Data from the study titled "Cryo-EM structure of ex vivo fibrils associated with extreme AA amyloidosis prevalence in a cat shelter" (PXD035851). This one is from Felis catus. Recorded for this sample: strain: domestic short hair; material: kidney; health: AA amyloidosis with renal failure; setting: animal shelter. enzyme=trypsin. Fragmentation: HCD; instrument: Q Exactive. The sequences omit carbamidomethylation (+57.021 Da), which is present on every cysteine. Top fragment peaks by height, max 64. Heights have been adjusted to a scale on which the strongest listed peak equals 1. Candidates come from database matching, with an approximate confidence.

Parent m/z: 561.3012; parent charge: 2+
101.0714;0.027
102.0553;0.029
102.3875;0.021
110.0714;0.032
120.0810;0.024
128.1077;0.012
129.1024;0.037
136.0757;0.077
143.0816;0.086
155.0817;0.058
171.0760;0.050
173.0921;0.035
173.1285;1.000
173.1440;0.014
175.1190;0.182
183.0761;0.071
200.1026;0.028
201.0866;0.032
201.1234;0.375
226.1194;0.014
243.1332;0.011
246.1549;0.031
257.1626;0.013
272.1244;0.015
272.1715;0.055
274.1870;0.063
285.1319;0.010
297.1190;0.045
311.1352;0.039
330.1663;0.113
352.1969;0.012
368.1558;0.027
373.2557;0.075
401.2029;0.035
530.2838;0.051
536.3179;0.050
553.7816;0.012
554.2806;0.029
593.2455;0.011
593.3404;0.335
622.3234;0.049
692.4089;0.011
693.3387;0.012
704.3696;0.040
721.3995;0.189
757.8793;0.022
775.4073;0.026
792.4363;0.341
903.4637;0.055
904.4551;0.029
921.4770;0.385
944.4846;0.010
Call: SLEAQGYVVR (0.99)
Formula: C49H80N14O16 | Mass error: +0.2 ppm | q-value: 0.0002 | Neutral mass: 1120.588 Da
Explained peaks: 175.1190 [y1]; 274.1870 [y2]; 373.2557 [y3]; 536.3179 [y4]; 593.3404 [y5]; 721.3995 [y6]; 792.4363 [y7]; 921.4770 [y8]; 201.1234 [b2]; 330.1663 [b3]; 401.2029 [b4]; 257.1626 [y2-NH3]; 704.3696 [y6-NH3]; 775.4073 [y7-NH3]; 903.4637 [y8-H2O]; 904.4551 [y8-NH3]; 173.1285 [a2]; 173.0921 [int EA-CO]; 183.0761 [int EA-H2O]; 200.1026 [int AQ]; 201.0866 [int EA]; 243.1332 [int LE]; 101.0714 [immonium Q]; 102.0553 [immonium E]; 136.0757 [immonium Y]